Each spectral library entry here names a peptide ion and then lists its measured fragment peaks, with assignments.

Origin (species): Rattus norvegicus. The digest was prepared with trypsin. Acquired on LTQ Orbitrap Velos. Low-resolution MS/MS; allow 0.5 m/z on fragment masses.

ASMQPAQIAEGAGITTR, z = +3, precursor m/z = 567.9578
- 169.18 | 4.61
- 175.15 | 4.85 = y1
- 276.24 | 4.81 = y2
- 357.21 | 5.84
- 383.02 | 5.15
- 388.44 | 3.25
- 402.35 | 3.94
- 403.35 | 3.70
- 445.30 | 7.89
- 446.36 | 4.06
- 470.29 | 3.25
- 488.44 | 13.98
- 489.61 | 6.76
- 490.41 | 4.69
- 524.01 | 3.31
- 533.00 | 3.59
- 536.03 | 4.04
- 538.28 | 12.34
- 539.17 | 42.97
- 539.95 | 13.21
- 545.80 | 5.54
- 547.15 | 4.96
- 549.96 | 4.07
- 550.88 | 6.76
- 552.69 | 5.08
- 556.51 | 63.18
- 559.04 | 100.00 = y11^2
- 559.93 | 28.64
- 617.99 | 6.88
- 632.77 | 8.49
- 647.40 | 17.53
- 675.42 | 4.62 = y7
- 689.17 | 14.37
- 690.32 | 9.46
- 695.80 | 3.88
- 704.43 | 6.12
- 712.38 | 4.75
- 737.63 | 21.98
- 738.55 | 9.95
- 746.52 | 3.64
- 752.04 | 4.17
- 760.47 | 4.47
- 769.80 | 3.90
- 771.91 | 3.67
- 774.45 | 3.75
- 786.80 | 3.46
- 787.55 | 3.99
- 799.68 | 4.67
- 802.36 | 4.42
- 819.44 | 3.70
- 860.53 | 6.62
- 861.64 | 3.52
- 881.48 | 3.83
- 932.54 | 3.49
- 960.58 | 8.31
- 966.45 | 7.23
- 967.31 | 3.50
- 976.54 | 6.38
- 977.58 | 3.70
- 978.58 | 14.28
- 979.44 | 5.25
- 988.57 | 4.53 = y10
- 989.62 | 4.37
- 1075.53 | 10.76
Posterior probability: 0.98

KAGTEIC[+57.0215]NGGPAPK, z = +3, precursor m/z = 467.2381
- 244.09 | 13.23 = y2
- 300.67 | 27.69 = b6^2
- 312.09 | 9.68
- 329.20 | 7.76
- 338.20 | 8.62
- 354.21 | 12.68
- 366.73 | 22.17
- 371.81 | 10.54
- 380.46 | 40.19 = b7^2
- 381.45 | 17.30
- 391.99 | 31.62
- 394.37 | 8.07
- 400.51 | 21.47
- 401.20 | 8.72
- 412.31 | 10.02 = y4
- 419.12 | 10.50
- 429.05 | 16.38
- 431.62 | 18.80
- 435.21 | 9.14
- 438.25 | 7.70
- 442.60 | 8.00
- 444.25 | 15.37
- 445.17 | 18.33
- 446.22 | 7.69
- 448.34 | 22.86
- 449.17 | 32.54
- 450.33 | 39.67
- 451.08 | 14.87
- 454.54 | 12.25
- 455.92 | 29.71
- 457.58 | 100.00 = y9^2
- 458.41 | 80.62
- 459.27 | 19.03
- 475.31 | 8.04
- 487.18 | 15.01 = b5
- 489.68 | 12.18
- 494.72 | 10.46 = b10^2
- 520.86 | 15.56
- 522.04 | 20.20 = y10^2
- 526.22 | 45.97 = y6
- 527.29 | 12.08 = y6 M+1
- 530.18 | 10.12
- 556.26 | 7.93
- 558.32 | 14.09
- 559.19 | 12.46
- 564.37 | 44.87
- 570.15 | 14.32
- 578.97 | 15.75 = b12^2
- 580.92 | 7.60
- 595.20 | 7.56
- 600.22 | 21.13 = b6
- 601.30 | 25.39
- 616.32 | 7.79
- 618.58 | 14.09
- 623.34 | 9.52
- 636.36 | 20.65 = y13^2
- 640.34 | 30.69 = y7
- 641.34 | 31.25
- 666.24 | 8.29
- 669.36 | 9.12
- 758.40 | 9.38
- 760.65 | 13.33
- 761.44 | 8.91
- 800.41 | 8.43 = y8
Posterior probability: 0.99

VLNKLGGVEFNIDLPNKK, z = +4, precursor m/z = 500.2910
- 159.00 | 3.46
- 185.15 | 9.88 = a2
- 213.20 | 3.00 = b2
- 228.21 | 3.32
- 246.19 | 9.80
- 288.16 | 2.61
- 300.09 | 4.35
- 310.21 | 2.31
- 345.31 | 4.68
- 359.38 | 3.08
- 368.27 | 3.08
- 377.32 | 3.47
- 385.23 | 4.09
- 388.75 | 3.00
- 391.56 | 4.39
- 421.72 | 6.43
- 430.36 | 10.77
- 440.25 | 4.28
- 455.77 | 5.67
- 458.28 | 10.80
- 461.31 | 2.79
- 473.22 | 2.33
- 481.66 | 5.13
- 483.32 | 8.52
- 484.22 | 4.06
- 486.27 | 4.25 = y4
- 491.79 | 15.93
- 534.74 | 3.02
- 543.36 | 8.26
- 544.41 | 3.56
- 545.68 | 5.34
- 546.34 | 2.38
- 548.06 | 6.15
- 553.01 | 3.75
- 568.85 | 8.72
- 571.51 | 2.82
- 572.86 | 3.07
- 576.46 | 3.98
- 581.47 | 4.09
- 586.36 | 6.79
- 587.45 | 2.59
- 590.57 | 12.39
- 596.21 | 100.00 = y16^3
- 596.86 | 22.60
- 600.47 | 2.16
- 608.92 | 13.53
- 610.11 | 3.31
- 624.27 | 2.71
- 628.77 | 2.72
- 634.09 | 53.37 = y17^3 or b12-H2O^2
- 642.33 | 3.04
- 656.56 | 7.01
- 668.51 | 6.20
- 692.43 | 2.57
- 755.45 | 2.89
- 759.44 | 2.33
- 771.42 | 7.94
- 772.44 | 5.15
- 773.42 | 10.16
- 781.50 | 2.67 = b8
- 842.54 | 4.79
- 843.53 | 3.15
- 886.43 | 4.08
- 897.36 | 2.57
Posterior probability: 0.99

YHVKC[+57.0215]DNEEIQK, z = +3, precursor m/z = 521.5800
- 228.14 | 5.00
- 275.16 | 3.52 = y2
- 284.11 | 5.95
- 301.13 | 14.54 = b2
- 302.18 | 4.66
- 367.06 | 3.11
- 388.31 | 6.08 = y3
- 400.31 | 3.95 = b3
- 402.37 | 7.91 = b6^2
- 422.73 | 5.69
- 442.28 | 3.04
- 445.95 | 3.60
- 450.79 | 6.37
- 459.43 | 7.40 = b7^2
- 467.28 | 35.89 = y11^3
- 468.01 | 9.42
- 482.93 | 3.18
- 487.24 | 3.37
- 488.75 | 5.00
- 489.62 | 3.47
- 492.89 | 2.96
- 493.63 | 3.96
- 499.43 | 2.97
- 500.47 | 7.24
- 501.22 | 5.21
- 504.31 | 15.03
- 509.02 | 3.93
- 509.93 | 16.50
- 510.64 | 13.43
- 512.70 | 4.80
- 513.41 | 3.81
- 548.86 | 5.00
- 553.10 | 4.50
- 565.65 | 3.92
- 574.02 | 3.09
- 579.40 | 4.70
- 582.50 | 16.38 = y9^2
- 588.51 | 10.13 = b9^2
- 589.37 | 3.49
- 616.62 | 3.23
- 623.20 | 9.42 = y10-H2O^2 or y10-NH3^2
- 628.03 | 5.17
- 632.08 | 100.00 = y10^2
- 632.93 | 33.42
- 636.39 | 7.62
- 645.05 | 15.44 = b10^2
- 646.41 | 5.89 = y5
- 647.49 | 4.05
- 649.94 | 2.99
- 653.35 | 3.21
- 660.45 | 3.64
- 667.82 | 3.59
- 681.14 | 9.38
- 681.97 | 5.05
- 700.53 | 23.93 = y11^2
- 701.40 | 8.22
- 708.03 | 3.74
- 709.09 | 20.07 = b11^2
- 709.75 | 7.38
- 713.01 | 3.39
- 746.45 | 3.01
- 803.45 | 3.21 = b6
- 896.49 | 3.26
- 1037.62 | 4.19
Posterior probability: 0.99

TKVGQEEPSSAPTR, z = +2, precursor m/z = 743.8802
- 230.08 | 11.92 = b2
- 267.67 | 8.89
- 373.33 | 8.45 = y3
- 417.28 | 34.59
- 428.30 | 7.86
- 456.11 | 13.60
- 487.60 | 13.09
- 497.41 | 7.30 = b5-NH3
- 533.72 | 63.33
- 534.58 | 36.57
- 553.45 | 8.30
- 563.04 | 13.99
- 572.31 | 11.07
- 575.25 | 10.28
- 598.35 | 8.62
- 613.38 | 9.85
- 615.45 | 9.78 = a6
- 616.42 | 7.04
- 625.44 | 7.39 = b6-H2O
- 629.90 | 10.24
- 643.38 | 16.80 = b6
- 656.38 | 10.64
- 670.41 | 9.55
- 671.90 | 38.40
- 679.64 | 30.08
- 680.42 | 25.54
- 693.71 | 10.13
- 699.46 | 22.38
- 703.40 | 14.39
- 707.00 | 7.32
- 712.84 | 8.02
- 715.43 | 65.23 = y7
- 716.47 | 20.56 = y7 M+1
- 725.05 | 35.47
- 726.41 | 46.31
- 727.44 | 20.64
- 735.01 | 100.00 = precursor-H2O^2
- 735.92 | 7.94
- 736.60 | 8.81
- 754.50 | 9.83 = b7-H2O
- 772.43 | 31.59 = b7
- 773.40 | 9.42 = b7 M+1
- 803.55 | 10.97
- 814.75 | 7.23
- 844.50 | 30.42 = y8
- 845.60 | 19.07 = y8 M+1
- 871.14 | 12.41
- 904.39 | 10.38
- 973.53 | 33.33 = y9
- 974.57 | 14.51 = y9 M+1
- 975.40 | 7.30
- 998.66 | 10.55
- 1001.94 | 13.09
- 1007.17 | 40.21
- 1008.19 | 34.45
- 1043.60 | 7.19 = b10
- 1046.09 | 11.66
- 1046.93 | 7.72
- 1114.48 | 16.89 = b11
- 1115.47 | 8.18 = b11 M+1
- 1116.72 | 9.59
- 1158.51 | 24.15 = y11
- 1159.67 | 22.78
- 1257.80 | 26.34 = y12
Posterior probability: 0.99